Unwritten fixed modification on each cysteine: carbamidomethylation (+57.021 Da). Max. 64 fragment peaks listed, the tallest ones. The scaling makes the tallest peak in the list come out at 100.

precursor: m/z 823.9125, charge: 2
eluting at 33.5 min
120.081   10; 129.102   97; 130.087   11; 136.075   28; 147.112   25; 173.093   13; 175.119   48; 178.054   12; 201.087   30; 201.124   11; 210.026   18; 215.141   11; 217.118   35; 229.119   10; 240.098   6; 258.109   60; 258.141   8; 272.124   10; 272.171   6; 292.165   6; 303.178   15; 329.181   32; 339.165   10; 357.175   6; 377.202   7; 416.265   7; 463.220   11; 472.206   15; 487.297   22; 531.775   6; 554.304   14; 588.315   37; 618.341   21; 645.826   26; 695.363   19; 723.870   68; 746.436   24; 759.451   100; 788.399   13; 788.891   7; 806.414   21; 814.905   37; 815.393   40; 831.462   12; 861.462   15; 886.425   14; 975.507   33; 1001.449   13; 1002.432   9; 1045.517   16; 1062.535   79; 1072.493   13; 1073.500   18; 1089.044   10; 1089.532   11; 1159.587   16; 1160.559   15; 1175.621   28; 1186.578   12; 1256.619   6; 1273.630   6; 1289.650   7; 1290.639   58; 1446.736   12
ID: AEGVDLSNDKMALQR
Match confidence: very strong
Other possibilities: none
PTMs: none
Calculated mass: 1645.8094 Da
Error: +0.7 ppm
Matched intensity: 59%
Precursor neutral mass: 1645.810 Da
Residues whose order the peaks leave open: none
Marked peaks:
120.081   10 [unknown]; 129.102   97 [unknown]; 130.087   11 [unknown]; 136.075   28 [unknown]; 147.112   25 [unknown]; 173.093   13 [a2]; 175.119   48 [y1]; 178.054   12 [unknown]; 201.087   30 [b2]; 201.124   11 [internal LS]; 210.026   18 [unknown]; 215.141   11 [unknown]; 217.118   35 [unknown]; 229.119   10 [internal DL]; 240.098   6 [b3-H2O]; 258.109   60 [b3]; 258.141   8 [unknown]; 272.124   10 [internal GVD]; 272.171   6 [unknown]; 292.165   6 [unknown]; 303.178   15 [y2]; 329.181   32 [a4]; 339.165   10 [b4-H2O]; 357.175   6 [b4]; 377.202   7 [unknown]; 416.265   7 [y3]; 463.220   11 [unknown]; 472.206   15 [b5]; 487.297   22 [y4]; 531.775   6 [y9++]; 554.304   14 [unknown]; 588.315   37 [y10++]; 618.341   21 [y5]; 645.826   26 [y11++]; 695.363   19 [y12++]; 723.870   68 [y13++]; 746.436   24 [y6]; 759.451   100 [unknown]; 788.399   13 [y14++]; 788.891   7 [unknown]; 806.414   21 [unknown]; 814.905   37 [parent-H2O++]; 815.393   40 [parent-NH3++]; 831.462   12 [unknown]; 861.462   15 [y7]; 886.425   14 [unknown]; 975.507   33 [y8]; 1001.449   13 [unknown]; 1002.432   9 [unknown]; 1045.517   16 [y9-NH3]; 1062.535   79 [y9]; 1072.493   13 [unknown]; 1073.500   18 [unknown]; 1089.044   10 [unknown]; 1089.532   11 [unknown]; 1159.587   16 [unknown]; 1160.559   15 [unknown]; 1175.621   28 [y10]; 1186.578   12 [unknown]; 1256.619   6 [unknown]; 1273.630   6 [y11-NH3]; 1289.650   7 [unknown]; 1290.639   58 [y11]; 1446.736   12 [y13]

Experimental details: The sample was digested using trypsin.